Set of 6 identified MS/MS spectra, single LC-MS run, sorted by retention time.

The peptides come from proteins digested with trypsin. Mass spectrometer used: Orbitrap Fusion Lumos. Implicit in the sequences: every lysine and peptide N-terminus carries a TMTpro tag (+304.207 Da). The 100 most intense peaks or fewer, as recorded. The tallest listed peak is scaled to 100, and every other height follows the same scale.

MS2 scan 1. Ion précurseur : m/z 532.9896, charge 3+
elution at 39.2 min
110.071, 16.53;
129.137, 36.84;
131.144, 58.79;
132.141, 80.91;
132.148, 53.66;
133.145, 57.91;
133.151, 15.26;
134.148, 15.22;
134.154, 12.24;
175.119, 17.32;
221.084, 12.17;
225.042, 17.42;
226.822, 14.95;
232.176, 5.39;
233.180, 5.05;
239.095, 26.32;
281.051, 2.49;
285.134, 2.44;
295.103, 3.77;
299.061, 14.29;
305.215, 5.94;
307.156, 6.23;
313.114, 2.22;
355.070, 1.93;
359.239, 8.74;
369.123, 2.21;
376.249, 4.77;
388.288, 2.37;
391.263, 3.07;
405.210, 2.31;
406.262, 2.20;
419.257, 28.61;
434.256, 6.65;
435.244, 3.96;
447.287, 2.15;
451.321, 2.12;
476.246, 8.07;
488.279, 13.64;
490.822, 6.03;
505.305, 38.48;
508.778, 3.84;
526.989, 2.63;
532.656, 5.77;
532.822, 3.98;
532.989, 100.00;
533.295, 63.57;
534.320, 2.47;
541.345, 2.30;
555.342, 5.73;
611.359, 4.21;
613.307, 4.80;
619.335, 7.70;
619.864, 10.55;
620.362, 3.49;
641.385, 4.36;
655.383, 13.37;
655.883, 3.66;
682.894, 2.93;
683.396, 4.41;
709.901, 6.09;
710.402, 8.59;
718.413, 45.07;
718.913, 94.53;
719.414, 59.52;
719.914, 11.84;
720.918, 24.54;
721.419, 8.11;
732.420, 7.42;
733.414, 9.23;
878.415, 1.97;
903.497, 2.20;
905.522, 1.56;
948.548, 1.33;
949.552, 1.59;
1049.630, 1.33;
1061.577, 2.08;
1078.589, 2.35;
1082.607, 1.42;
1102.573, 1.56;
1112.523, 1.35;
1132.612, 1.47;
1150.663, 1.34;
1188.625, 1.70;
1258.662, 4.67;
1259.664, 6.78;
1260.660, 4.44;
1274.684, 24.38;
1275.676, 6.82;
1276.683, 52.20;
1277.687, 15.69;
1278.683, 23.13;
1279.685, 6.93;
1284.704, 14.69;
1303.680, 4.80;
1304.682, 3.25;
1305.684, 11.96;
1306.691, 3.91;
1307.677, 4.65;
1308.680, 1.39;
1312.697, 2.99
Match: AATKEEAIR - 90%
Labelled peaks:
reporter: 129.14
reporter: 131.14
reporter: 132.14
reporter: 132.15
reporter: 133.15
reporter: 133.15
reporter: 134.15
reporter: 134.15
y1: 175.12
cleaved tag: 305.22
y3: 359.24
b1: 376.25
b2: 447.29
y4: 488.28
b4²⁺: 490.82
precursor-H2O³⁺: 526.99
precursor³⁺: 532.99
b5²⁺: 555.34
y8²⁺: 611.36
b6²⁺: 619.86
b6²⁺ isotope: 620.36
b7²⁺: 655.38
b7²⁺ isotope: 655.88
y6: 1049.63
y7: 1150.66
Probably mixed in: EQGLHFYAAGHHATER (4+), giving y3 405.21, y4 476.25, y5 613.31, b3 619.34, b4 732.42, y8 878.42, y10 1112.52

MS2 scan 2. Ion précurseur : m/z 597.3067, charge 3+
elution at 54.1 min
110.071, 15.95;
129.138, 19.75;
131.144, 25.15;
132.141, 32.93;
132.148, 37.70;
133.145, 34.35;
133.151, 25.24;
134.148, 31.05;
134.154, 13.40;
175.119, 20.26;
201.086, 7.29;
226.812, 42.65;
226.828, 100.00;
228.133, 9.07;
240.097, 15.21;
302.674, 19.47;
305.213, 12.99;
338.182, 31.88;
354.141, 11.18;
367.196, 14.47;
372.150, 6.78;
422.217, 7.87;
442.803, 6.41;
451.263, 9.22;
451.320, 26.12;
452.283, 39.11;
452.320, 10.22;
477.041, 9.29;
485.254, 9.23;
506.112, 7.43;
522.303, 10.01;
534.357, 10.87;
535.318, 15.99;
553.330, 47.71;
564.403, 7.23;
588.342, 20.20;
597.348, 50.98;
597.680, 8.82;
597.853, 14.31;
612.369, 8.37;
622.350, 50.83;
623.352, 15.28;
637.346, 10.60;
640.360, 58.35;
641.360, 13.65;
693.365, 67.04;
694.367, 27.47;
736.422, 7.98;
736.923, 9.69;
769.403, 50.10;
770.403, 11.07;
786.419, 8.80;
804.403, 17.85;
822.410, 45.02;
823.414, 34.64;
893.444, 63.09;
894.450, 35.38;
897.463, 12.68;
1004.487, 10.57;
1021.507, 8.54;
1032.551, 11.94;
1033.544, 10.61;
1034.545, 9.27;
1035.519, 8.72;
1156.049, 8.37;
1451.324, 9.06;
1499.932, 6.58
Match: FTSEQAEGNAIYR - 99%
Labelled peaks:
reporter: 129.14
reporter: 131.14
reporter: 132.14
reporter: 132.15
reporter: 133.15
reporter: 133.15
reporter: 134.15
reporter: 134.15
y1: 175.12
AE internal: 201.09
cleaved tag: 305.21
y2: 338.18
AEGN internal: 372.15
y3: 451.26
b1: 452.28
y4: 522.30
b2-H2O: 535.32
b2: 553.33
a3: 612.37
b3-H2O: 622.35
b3-H2O isotope: 623.35
b3: 640.36
b3 isotope: 641.36
y6: 693.37
y6 isotope: 694.37
b4: 769.40
b4 isotope: 770.40
y7-H2O: 804.40
y7: 822.41
y7 isotope: 823.41
y8: 893.44
y8 isotope: 894.45
b5: 897.46
y9-NH3: 1004.49
y9: 1021.51

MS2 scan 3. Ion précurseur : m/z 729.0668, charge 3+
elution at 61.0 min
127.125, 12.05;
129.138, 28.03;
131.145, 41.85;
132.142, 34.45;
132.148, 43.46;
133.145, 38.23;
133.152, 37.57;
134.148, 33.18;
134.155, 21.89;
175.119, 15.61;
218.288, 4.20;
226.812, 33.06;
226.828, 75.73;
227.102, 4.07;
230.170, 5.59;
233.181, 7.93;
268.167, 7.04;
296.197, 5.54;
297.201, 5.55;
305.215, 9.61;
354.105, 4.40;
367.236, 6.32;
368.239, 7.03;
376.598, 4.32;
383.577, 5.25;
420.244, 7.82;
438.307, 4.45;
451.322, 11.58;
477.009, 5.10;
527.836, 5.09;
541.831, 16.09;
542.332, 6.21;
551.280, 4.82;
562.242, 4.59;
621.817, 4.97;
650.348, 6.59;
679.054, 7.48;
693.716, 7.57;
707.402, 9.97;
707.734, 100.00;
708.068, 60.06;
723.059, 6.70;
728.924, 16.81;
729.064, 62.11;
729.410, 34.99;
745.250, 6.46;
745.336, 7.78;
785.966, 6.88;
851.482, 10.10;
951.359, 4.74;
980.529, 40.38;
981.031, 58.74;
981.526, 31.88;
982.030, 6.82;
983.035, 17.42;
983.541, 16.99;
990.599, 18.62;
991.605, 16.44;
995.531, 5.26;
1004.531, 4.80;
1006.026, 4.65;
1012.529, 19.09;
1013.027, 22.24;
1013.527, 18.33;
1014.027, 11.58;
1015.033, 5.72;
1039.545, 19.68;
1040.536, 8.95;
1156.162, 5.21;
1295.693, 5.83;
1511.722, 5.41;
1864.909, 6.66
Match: DMVKPEEM[Oxidation]VVLDR - 90%
Labelled peaks:
reporter: 127.13
reporter: 129.14
reporter: 131.15
reporter: 132.14
reporter: 132.15
reporter: 133.15
reporter: 133.15
reporter: 134.15
reporter: 134.16
y1: 175.12
cleaved tag: 305.22
b1: 420.24
b4²⁺: 541.83
b4²⁺ isotope: 542.33
b2: 551.28
b3: 650.35
precursor-CH4SO³⁺: 707.73
precursor-CH4SO³⁺ isotope: 708.07
precursor-H2O³⁺: 723.06
precursor³⁺: 729.06
b12²⁺: 1006.03
y9-CH4SO: 1039.55

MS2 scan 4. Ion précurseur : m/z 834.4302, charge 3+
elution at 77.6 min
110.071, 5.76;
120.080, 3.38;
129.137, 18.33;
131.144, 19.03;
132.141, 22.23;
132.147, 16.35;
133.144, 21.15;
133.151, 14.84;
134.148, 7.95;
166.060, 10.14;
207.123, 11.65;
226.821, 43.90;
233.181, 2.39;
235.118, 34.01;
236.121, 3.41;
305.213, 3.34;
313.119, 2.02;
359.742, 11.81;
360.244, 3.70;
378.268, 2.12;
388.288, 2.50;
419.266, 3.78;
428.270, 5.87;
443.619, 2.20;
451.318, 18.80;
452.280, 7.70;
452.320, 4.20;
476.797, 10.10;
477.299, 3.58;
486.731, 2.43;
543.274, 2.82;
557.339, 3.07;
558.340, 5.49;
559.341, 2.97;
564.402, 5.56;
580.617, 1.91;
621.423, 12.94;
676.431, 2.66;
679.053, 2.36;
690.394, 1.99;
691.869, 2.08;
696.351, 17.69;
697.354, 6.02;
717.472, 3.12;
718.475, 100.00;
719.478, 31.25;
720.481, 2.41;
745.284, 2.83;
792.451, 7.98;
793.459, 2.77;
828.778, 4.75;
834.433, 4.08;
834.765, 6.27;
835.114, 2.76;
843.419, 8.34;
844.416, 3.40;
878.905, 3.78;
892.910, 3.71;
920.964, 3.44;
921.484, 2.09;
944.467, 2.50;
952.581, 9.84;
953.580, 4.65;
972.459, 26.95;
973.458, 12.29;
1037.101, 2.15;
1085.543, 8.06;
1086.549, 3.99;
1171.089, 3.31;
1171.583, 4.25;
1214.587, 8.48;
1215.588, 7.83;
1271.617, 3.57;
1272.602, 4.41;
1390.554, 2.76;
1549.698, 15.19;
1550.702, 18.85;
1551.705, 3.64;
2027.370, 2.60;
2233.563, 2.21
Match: FEDFEIEGYDPHPGIK - 99%
Labelled peaks:
imm H: 110.07
imm F: 120.08
reporter: 129.14
reporter: 131.14
reporter: 132.14
reporter: 132.15
reporter: 133.14
reporter: 133.15
reporter: 134.15
PH-CO internal: 207.12
PH internal: 235.12
PH internal isotope: 236.12
cleaved tag: 305.21
y4²⁺: 359.74
y4²⁺ isotope: 360.24
y5²⁺: 428.27
y1: 451.32
b1: 452.28
y1 isotope: 452.32
y6²⁺: 476.80
y6²⁺ isotope: 477.30
y2: 564.40
y3: 621.42
b3: 696.35
b3 isotope: 697.35
y4: 718.48
y4 isotope: 719.48
y4 2nd isotope: 720.48
precursor³⁺: 834.43
precursor³⁺ isotope: 834.77
b4: 843.42
b4 isotope: 844.42
a5: 944.47
y6: 952.58
y6 isotope: 953.58
b5: 972.46
b5 isotope: 973.46
b6: 1085.54
b6 isotope: 1086.55
b7: 1214.59
b7 isotope: 1215.59
b8: 1271.62
b10: 1549.70
b10 isotope: 1550.70
b10 2nd isotope: 1551.71

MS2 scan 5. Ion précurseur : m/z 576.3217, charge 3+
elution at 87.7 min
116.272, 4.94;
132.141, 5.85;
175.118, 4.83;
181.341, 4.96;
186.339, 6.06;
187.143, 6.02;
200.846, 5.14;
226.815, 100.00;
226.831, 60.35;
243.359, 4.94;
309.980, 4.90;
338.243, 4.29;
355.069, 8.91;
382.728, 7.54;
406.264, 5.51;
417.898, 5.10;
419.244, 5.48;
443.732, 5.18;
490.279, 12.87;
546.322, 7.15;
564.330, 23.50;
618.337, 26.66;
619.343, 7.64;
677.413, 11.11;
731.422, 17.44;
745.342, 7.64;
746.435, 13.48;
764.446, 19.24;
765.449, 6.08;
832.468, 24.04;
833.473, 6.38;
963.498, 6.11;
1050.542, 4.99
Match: TGTLSMTIQAMLR - 99%
Labelled peaks:
reporter: 132.14
y1: 175.12
b1: 406.26
y3: 419.24
y4: 490.28
b3-H2O: 546.32
b3: 564.33
y5: 618.34
y5 isotope: 619.34
b4: 677.41
y6: 731.42
b5-H2O: 746.44
b5: 764.45
b5 isotope: 765.45
y7: 832.47
y7 isotope: 833.47
y9: 1050.54

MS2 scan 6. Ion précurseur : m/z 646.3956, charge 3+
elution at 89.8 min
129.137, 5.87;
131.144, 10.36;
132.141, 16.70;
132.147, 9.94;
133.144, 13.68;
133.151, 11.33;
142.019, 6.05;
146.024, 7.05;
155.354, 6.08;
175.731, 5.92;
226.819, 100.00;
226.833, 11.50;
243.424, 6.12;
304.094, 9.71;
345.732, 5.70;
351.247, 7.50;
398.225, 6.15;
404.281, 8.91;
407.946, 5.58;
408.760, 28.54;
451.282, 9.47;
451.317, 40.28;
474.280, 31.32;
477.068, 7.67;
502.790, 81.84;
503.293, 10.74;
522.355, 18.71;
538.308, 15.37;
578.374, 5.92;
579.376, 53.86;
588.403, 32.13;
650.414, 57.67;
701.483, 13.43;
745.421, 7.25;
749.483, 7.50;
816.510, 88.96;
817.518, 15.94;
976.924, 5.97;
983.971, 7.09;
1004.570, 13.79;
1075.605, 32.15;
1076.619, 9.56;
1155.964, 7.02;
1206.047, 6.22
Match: VLALDMGALVAGAK - 99%
Labelled peaks:
reporter: 129.14
reporter: 131.14
reporter: 132.14
reporter: 132.15
reporter: 133.14
reporter: 133.15
DMG internal: 304.09
b1: 404.28
y1: 451.32
y2: 522.36
y3: 579.38
b3: 588.40
y4: 650.41
b4: 701.48
y5: 749.48
b5: 816.51
b5 isotope: 817.52
b7: 1004.57
b8: 1075.61